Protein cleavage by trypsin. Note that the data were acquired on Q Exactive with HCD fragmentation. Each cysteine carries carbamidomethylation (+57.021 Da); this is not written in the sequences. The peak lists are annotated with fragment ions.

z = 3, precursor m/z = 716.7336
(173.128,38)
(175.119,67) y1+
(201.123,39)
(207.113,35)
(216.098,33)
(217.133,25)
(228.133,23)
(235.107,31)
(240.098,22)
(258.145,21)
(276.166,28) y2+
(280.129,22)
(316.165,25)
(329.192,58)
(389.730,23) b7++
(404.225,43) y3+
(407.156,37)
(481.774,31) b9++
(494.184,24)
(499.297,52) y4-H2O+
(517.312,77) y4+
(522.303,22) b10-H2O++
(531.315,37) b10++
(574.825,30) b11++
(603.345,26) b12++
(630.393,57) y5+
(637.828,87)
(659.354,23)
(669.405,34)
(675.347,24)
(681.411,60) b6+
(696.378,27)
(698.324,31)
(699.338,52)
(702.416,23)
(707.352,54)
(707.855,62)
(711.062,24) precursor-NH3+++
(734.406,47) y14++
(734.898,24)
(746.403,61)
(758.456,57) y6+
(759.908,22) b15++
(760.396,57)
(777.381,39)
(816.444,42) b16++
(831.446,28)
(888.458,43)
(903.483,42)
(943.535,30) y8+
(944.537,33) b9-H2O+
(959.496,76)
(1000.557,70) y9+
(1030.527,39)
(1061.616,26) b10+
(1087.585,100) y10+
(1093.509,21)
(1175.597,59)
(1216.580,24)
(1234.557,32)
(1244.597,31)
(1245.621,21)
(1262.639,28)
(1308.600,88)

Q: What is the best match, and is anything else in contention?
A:
- KLRPGEPPSVSGGQQLLQTR [99%]

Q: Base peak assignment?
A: The peak at m/z 1087.585 belongs to y10+, i.e. the last 10 residues (SGGQQLLQTR), charge 1+.

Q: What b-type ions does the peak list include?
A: b6, b7, b9, b10, b11, b12, b15 and b16.

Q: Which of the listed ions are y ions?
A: y1, y2, y3, y4, y5, y6, y8, y9, y10 and y14.